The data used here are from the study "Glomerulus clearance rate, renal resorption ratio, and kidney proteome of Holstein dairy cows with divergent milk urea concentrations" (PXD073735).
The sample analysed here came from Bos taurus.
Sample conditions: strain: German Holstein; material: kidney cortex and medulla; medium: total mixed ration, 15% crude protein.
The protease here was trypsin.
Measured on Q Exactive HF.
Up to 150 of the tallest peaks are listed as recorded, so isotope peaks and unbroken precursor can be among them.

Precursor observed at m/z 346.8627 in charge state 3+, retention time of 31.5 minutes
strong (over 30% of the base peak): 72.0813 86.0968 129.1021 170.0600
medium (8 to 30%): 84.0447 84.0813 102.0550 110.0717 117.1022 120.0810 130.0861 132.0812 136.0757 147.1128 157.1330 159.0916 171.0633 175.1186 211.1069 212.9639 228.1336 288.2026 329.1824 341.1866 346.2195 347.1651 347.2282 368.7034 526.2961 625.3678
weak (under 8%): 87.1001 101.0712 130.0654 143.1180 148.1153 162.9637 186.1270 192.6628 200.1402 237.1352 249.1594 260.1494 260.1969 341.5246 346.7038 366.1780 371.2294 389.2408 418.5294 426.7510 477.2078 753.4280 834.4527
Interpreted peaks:
| m/z | ion |
|---|---|
| 72.0813 | Imm-V |
| 84.0447 | Imm-E-H2O |
| 84.0813 | Imm-K-NH3 |
| 86.0968 | Imm-L/I |
| 87.1001 | Imm-L/I isotope |
| 101.0712 | Imm-Q |
| 102.0550 | Imm-E |
| 110.0717 | Imm-H |
| 129.1021 | y1-H2O |
| 130.0861 | y1-NH3 |
| 147.1128 | y1 |
| 148.1153 | y1 isotope |
| 159.0916 | Imm-W |
| 200.1402 | int VQ-CO |
| 228.1336 | int VQ |
| 237.1352 | int VH |
| 260.1969 | y2 |
| 341.1866 | parent-NH3^3+ |
| 341.5246 | parent-NH3^3+ isotope |
| 366.1780 | int VHE |
| 368.7034 | y6-NH3^2+ |
| 371.2294 | y3-H2O |
| 389.2408 | y3 |
| 426.7510 | y7^2+ |
| 526.2961 | y4 |
| 625.3678 | y5 |
| 753.4280 | y6 |
Peptide call: WVQVHELK
Confidence: 99%
Elemental formula: C49H75N13O12
Calculated monoisotopic mass: 1037.5658 Da
Explained intensity: 56%
Backbone bonds with an ion: 7 of 7
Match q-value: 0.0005
Protein: Actin-related protein 2/3 complex subunit 1B (ARPC1B, Q58CQ2)
Organism: Bos taurus
Order taken from the database: none